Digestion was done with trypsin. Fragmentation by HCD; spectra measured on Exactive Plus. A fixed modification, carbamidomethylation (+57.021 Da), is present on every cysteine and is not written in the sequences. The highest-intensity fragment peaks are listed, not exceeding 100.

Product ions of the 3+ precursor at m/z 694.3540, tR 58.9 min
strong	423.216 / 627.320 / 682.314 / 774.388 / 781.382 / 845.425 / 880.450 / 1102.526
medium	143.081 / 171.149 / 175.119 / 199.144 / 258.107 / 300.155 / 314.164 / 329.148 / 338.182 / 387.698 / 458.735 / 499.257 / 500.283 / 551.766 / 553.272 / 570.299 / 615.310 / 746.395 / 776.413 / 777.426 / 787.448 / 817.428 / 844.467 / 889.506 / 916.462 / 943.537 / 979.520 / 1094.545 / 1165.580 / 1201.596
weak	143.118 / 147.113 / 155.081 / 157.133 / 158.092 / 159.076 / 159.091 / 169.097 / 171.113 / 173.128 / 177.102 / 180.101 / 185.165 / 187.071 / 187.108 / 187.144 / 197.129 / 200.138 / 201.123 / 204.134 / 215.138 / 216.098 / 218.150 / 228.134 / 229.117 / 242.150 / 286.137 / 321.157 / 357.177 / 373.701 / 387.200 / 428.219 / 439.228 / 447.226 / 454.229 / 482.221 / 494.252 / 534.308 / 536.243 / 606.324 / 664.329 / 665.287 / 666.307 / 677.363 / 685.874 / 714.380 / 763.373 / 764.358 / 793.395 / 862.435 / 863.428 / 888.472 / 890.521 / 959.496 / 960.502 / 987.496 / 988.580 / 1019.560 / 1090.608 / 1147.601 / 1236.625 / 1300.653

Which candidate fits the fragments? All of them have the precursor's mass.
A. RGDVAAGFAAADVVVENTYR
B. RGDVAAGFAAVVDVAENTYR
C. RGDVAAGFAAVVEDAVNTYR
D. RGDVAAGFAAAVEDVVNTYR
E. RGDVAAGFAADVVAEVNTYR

It's A: RGDVAAGFAAADVVVENTYR.

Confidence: 99%
Peak assignments:
* 143.08 = internal-AA
* 143.12 = internal-VA-CO
* 158.09 = y1-NH3
* 159.08 = internal-AD-CO
* 171.11 = internal-VA
* 171.15 = internal-VV-CO
* 175.12 = y1
* 187.07 = internal-AD
* 199.14 = internal-VV
* 201.12 = internal-VE-CO
* 216.10 = internal-NT
* 229.12 = internal-VE
* 242.15 = internal-VAA
* 258.11 = internal-AAD
* 286.14 = internal-DVA
* 314.16 = b7^2
* 321.16 = y2-NH3
* 329.15 = internal-AAAD
* 338.18 = y2
* 357.18 = internal-DVAA
* 387.70 = b8^2
* 423.22 = b9^2
* 439.23 = y3
* 458.74 = b10^2
* 494.25 = b11^2
* 499.26 = b5
* 536.24 = y4-NH3
* 551.77 = b12^2
* 553.27 = y4
* 570.30 = b6
* 627.32 = b7
* 665.29 = y5-NH3
* 682.31 = y5
* 746.40 = a8
* 763.37 = y6-H2O
* 764.36 = y6-NH3
* 774.39 = b8
* 781.38 = y6
* 817.43 = a9
* 845.43 = b9
* 862.44 = y7-H2O
* 863.43 = y7-NH3
* 880.45 = y7
* 888.47 = a10
* 916.46 = b10
* 979.52 = y8
* 987.50 = b11
* 1094.55 = y9
* 1102.53 = b12
* 1165.58 = y10
* 1201.60 = b13
* 1236.63 = y11
* 1300.65 = b14